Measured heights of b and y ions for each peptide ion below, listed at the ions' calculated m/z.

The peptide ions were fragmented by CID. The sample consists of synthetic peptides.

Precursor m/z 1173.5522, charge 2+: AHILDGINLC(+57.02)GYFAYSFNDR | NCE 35
[404.19,5] = y3+,[435.27,8] = b4+,[550.30,37] = b5+
[551.26,19] = y4+,[554.28,2] = b10++,[607.32,14] = b6+
[620.28,2] = y10++,[638.29,67] = y5+,[664.33,1] = b12++
[700.29,2] = y11++,[720.40,47] = b7+,[737.86,2] = b13++
[756.83,1] = y12++,[773.38,3] = b14++,[801.35,50] = y6+
[813.85,2] = y13++,[834.45,21] = b8+,[854.91,4] = b15++
[870.40,2] = y14++,[872.39,50] = y7+,[898.43,4] = b16++
[947.53,60] = b9+,[956.42,2] = y16++,[971.96,3] = b17++
[1012.96,2] = y17++,[1019.46,56] = y8+,[1028.98,11] = b18++
[1069.50,18] = y18++,[1086.50,2] = b19++,[1107.56,54] = b10+
[1138.03,15] = y19++,[1164.58,27] = b11+,[1182.52,14] = y9+
[1239.54,55] = y10+,[1327.65,40] = b12+,[1399.57,86] = y11+
[1474.71,36] = b13+,[1512.66,41] = y12+,[1545.75,42] = b14+
[1626.70,100] = y13+,[1708.82,44] = b15+,[1739.78,9] = y14+
[1795.85,7] = b16+,[1796.81,61] = y15+,[1911.83,29] = y16+
[1942.92,4] = b17+

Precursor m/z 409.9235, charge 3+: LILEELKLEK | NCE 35
[227.18,9] = b2+,[315.71,3] = y5++,[444.76,3] = y7++
[501.30,100] = y8++,[557.84,7] = y9++

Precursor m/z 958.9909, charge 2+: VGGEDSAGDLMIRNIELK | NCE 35
[343.16,2] = b4+,[389.24,7] = y3+,[458.19,8] = b5+
[502.32,4] = y4+,[545.22,2] = b6+,[565.34,5] = y9++
[616.26,11] = b7+,[651.37,3] = y11++,[673.28,2] = b8+
[686.88,4] = y12++,[708.33,8] = b14++,[730.40,100] = y13++
[764.87,7] = b15++,[772.47,36] = y6+,[788.31,61] = b9+
[829.40,15] = b16++,[852.44,6] = y15++,[880.95,28] = y16++
[885.55,20] = y7+,[901.39,8] = b10+,[909.46,24] = y17++
[1016.59,23] = y8+,[1032.43,7] = b11+,[1129.68,79] = y9+
[1145.51,7] = b12+,[1244.70,10] = y10+,[1301.62,35] = b13+
[1372.76,10] = y12+,[1415.66,6] = b14+,[1459.79,13] = y13+
[1528.74,20] = b15+,[1574.82,2] = y14+,[1657.79,46] = b16+
[1770.87,10] = b17+

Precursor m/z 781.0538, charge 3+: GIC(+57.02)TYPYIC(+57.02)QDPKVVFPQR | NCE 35
[331.14,2] = b3+,[485.80,5] = y8++,[595.25,7] = b5+
[687.35,2] = y11++,[745.44,9] = y6+,[825.43,2] = y13++
[873.95,100] = y14++,[955.49,16] = y15++,[970.58,2] = y8+
[971.47,1] = b16++,[1006.01,18] = y16++,[1086.02,6] = y17++

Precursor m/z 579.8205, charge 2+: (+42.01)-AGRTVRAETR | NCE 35
[171.08,1] = b2+,[175.12,11] = y1+,[276.17,100] = y2+
[327.18,20] = b3+,[342.20,7] = b6++,[366.21,1] = y6++
[377.72,5] = b7++,[405.21,6] = y3+,[416.74,5] = y7++
[428.23,13] = b4+,[442.24,39] = b8++,[476.25,23] = y4+
[492.76,77] = b9++,[494.79,5] = y8++,[523.30,8] = y9++
[527.29,17] = b5+,[632.35,4] = y5+,[683.39,12] = b6+
[731.42,6] = y6+,[754.43,30] = b7+,[832.46,11] = y7+
[883.47,63] = b8+,[984.52,10] = b9+

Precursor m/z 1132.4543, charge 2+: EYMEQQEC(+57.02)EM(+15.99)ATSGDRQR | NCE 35
[459.28,100] = y3+,[553.20,14] = b4+,[574.31,7] = y4+
[631.33,14] = y5+,[663.78,10] = y11++,[718.36,7] = y6+
[792.33,10] = y13++,[809.31,7] = b6+,[819.41,3] = y7+
[856.36,38] = y14++,[920.88,24] = y15++,[938.36,14] = b7+
[986.40,24] = y16++,[1037.48,31] = y9+,[1045.40,7] = b17++
[1067.93,45] = y17++,[1098.39,14] = b8+,[1166.52,3] = y10+
[1227.43,28] = b9+,[1326.55,10] = y11+,[1374.46,10] = b10+
[1445.50,7] = b11+,[1805.63,28] = b15+

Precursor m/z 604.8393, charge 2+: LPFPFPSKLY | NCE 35
[182.08,3] = y1+,[211.14,12] = b2+,[295.17,12] = y2+
[358.21,34] = b3+,[377.71,6] = y6++,[423.26,2] = y3+
[426.24,22] = y7++,[455.27,2] = b4+,[457.76,4] = b8++
[499.77,89] = y8++,[510.29,2] = y4+,[514.30,27] = b9++
[548.30,25] = y9++,[607.34,3] = y5+,[699.39,2] = b6+
[754.41,9] = y6+,[786.42,4] = b7+,[851.47,100] = y7+
[914.51,35] = b8+,[998.53,23] = y8+,[1027.60,9] = b9+
[1095.59,1] = y9+

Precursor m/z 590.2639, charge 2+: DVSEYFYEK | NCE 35
[215.10,18] = b2+,[276.16,2] = y2+,[302.13,3] = b3+
[431.18,6] = b4+,[439.22,7] = y3+,[439.70,4] = y6++
[483.22,12] = y7++,[532.75,1] = y8++,[741.31,4] = b6+
[749.35,24] = y5+,[878.39,9] = y6+,[904.37,2] = b7+
[965.43,100] = y7+,[1033.41,5] = b8+

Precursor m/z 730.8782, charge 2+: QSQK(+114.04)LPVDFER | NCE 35
[304.16,3] = y2+,[333.17,2] = y5++,[344.16,4] = b3+
[398.72,2] = b6++,[438.23,3] = y7++,[451.23,13] = y3+
[505.77,2] = b8++,[559.30,9] = y8++,[566.26,17] = y4+
[579.30,2] = b9++,[586.29,4] = b4+,[623.33,8] = y9++
[643.82,1] = b10++,[665.33,16] = y5+,[699.38,12] = b5+
[762.38,100] = y6+,[796.43,1] = b6+,[875.46,19] = y7+
[895.50,2] = b7+,[1010.53,2] = b8+,[1117.60,3] = y8+
[1157.59,1] = b9+,[1286.64,1] = b10+,[1332.69,3] = y10+

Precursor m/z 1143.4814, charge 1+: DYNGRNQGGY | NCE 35
[606.26,4] = b5+,[720.31,2] = b6+,[751.35,3] = y7+
[848.36,6] = b7+,[865.39,6] = y8+,[962.41,2] = b9+
[1028.45,100] = y9+